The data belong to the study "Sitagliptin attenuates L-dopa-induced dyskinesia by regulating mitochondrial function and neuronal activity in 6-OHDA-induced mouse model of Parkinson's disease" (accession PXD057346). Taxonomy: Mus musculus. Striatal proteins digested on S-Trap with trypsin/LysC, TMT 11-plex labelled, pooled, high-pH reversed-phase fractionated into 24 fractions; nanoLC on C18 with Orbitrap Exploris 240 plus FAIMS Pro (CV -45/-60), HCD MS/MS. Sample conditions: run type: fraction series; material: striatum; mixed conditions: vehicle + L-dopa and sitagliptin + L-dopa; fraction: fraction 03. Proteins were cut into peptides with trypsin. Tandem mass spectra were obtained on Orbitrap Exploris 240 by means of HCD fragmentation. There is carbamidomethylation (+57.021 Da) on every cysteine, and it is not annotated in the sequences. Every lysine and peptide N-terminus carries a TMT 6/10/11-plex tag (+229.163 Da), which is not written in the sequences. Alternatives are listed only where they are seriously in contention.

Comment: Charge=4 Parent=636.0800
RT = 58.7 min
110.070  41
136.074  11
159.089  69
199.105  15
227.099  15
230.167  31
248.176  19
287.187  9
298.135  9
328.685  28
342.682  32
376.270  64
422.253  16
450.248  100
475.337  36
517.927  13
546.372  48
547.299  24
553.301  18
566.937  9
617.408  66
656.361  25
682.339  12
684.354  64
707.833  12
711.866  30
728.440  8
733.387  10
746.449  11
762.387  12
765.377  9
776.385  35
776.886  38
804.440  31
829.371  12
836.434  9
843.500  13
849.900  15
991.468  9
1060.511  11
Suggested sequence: GYPHWPARIDEM(ox)PEAAVK
P(correct): 0.99
Modified residues: oxidation on M12
Molecular formula: C110[13C]8H179N27[15N]2O31S
Calculated monoisotopic mass: 2540.3252 Da
Mass error: -13.5 ppm
Intensity explained: 88%
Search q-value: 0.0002
Protein match: Hepatoma-derived growth factor (Hdgf, P51859)
Stretches of unproven order: P6-D10
Peak annotations: 450.248 b2+; 159.089 immonium W; 617.408 y4+; 684.354 b4+; 376.270 y1+; 546.372 y3+; 110.070 immonium H; 776.886 b11++ isotope; 475.337 y2+; 776.385 b11++; 342.682 b4++; 230.167 whole tag; 804.440 y13-CH4SO++; 711.866 b10++; 656.361 a4+; 547.299 b3+; 553.301 int. PARID; 422.253 y6++; 199.105 int. PE-CO; 849.900 b12++; 227.099 int. PE; 517.927 b11+++; 843.500 y6+; 682.339 int. PARIDE; 746.449 y5+; 136.074 immonium Y; 298.135 int. PEA; 566.937 b12+++; 287.187 b1+; 836.434 y13++; 728.440 y5-H2O+